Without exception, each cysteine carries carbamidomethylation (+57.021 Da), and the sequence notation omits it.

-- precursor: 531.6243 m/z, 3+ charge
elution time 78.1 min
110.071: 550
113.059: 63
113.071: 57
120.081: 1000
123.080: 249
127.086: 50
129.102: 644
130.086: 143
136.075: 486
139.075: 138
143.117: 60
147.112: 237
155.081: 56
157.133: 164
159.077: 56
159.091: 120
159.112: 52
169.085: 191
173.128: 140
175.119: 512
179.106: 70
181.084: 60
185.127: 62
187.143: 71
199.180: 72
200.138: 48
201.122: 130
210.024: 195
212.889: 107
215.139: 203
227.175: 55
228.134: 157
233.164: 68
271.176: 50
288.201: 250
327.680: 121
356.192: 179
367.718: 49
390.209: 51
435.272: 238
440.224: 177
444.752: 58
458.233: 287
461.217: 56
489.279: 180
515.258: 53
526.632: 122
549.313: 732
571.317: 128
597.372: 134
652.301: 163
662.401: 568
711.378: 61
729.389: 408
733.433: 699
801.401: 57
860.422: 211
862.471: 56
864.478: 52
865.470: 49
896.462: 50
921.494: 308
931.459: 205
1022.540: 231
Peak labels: y1 +R 175.12, y2 +I 288.20, y3 +F 435.27, y4 +N 549.31, y5 +L 662.40, y6 +A 733.43, y7 +M 864.48, y8 +G 921.49, y9 +T 1022.54, b5 458.23, b6 +L 571.32, b8 +TG 729.39, b9 +M 860.42, b10 +A 931.46, y2-NH3 271.18, b3-H2O++ 113.07, b5-H2O 440.22, b7-H2O++ 327.68, b8-H2O 711.38, b8-H2O++ 356.19, AL-CO internal 157.13, TG internal 159.08, AL internal 185.13, TL-CO internal 187.14, LN-CO internal 200.14, TL internal 215.14, LN internal 228.13, imm. F 120.08
Best hit: KGGNTLTGMALNFIR (confidence 99%)
Mods: none; Elemental formula: C69H117N21O20S; Mass error: +0.4 ppm; Intensity explained: 59%; Bond coverage: 10 of 14; Protein's organism: Homo sapiens; Measured neutral mass: 1591.851 Da; Order taken from the database: K1-T5

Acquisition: organism=Homo sapiens. Sample details: material: lung tissue; clinical group: lung adenocarcinoma tumor; method: nanoLC-MS/MS, Q Exactive Plus, data-dependent, label-free. The fragments were produced by HCD.